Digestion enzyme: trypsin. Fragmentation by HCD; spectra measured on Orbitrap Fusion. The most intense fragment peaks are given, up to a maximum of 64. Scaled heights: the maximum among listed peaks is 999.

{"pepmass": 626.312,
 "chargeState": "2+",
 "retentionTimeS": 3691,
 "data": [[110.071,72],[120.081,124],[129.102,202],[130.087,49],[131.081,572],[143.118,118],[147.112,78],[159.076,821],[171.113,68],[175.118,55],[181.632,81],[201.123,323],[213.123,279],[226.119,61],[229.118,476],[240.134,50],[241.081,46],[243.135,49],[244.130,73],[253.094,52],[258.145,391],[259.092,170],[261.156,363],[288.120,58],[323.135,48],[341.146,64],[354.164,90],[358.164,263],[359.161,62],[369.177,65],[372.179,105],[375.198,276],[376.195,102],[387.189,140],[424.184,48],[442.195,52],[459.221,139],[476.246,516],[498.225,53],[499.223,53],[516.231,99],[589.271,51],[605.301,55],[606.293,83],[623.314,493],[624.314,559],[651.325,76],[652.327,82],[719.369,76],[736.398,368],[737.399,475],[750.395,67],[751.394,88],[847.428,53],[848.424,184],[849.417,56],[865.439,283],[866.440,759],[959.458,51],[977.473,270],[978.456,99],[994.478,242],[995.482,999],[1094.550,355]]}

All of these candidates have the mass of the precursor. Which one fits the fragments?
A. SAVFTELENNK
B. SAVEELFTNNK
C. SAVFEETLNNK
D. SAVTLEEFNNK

Option: B; peptide: SAVEELFTNNK. Matched b and y ions: 7 for A, 12 for B, 7 for C and 6 for D.

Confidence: 99%
Fragment assignments: F immonium at 120.081; y1-H2O at 129.102; y1-NH3 at 130.087; a2 at 131.081; internal-AV-CO at 143.118; y1 at 147.112; b2 at 159.076; internal-AV at 171.113; internal-VE-CO at 201.123; internal-VE at 229.118; b3-H2O at 240.134; internal-EE-H2O at 241.081; internal-EL at 243.135; y2-NH3 at 244.130; b3 at 258.145; internal-EE at 259.092; y2 at 261.156; internal-EEL-H2O at 354.164; b4-H2O at 369.177; internal-EEL at 372.179; y3 at 375.198; b4 at 387.189; y4-NH3 at 459.221; y4 at 476.246; b5 at 516.231; y5-H2O at 605.301; y5-NH3 at 606.293; y5 at 623.314; y6-NH3 at 719.369; y6 at 736.398; y7-H2O at 847.428; y7 at 865.439; y8 at 994.478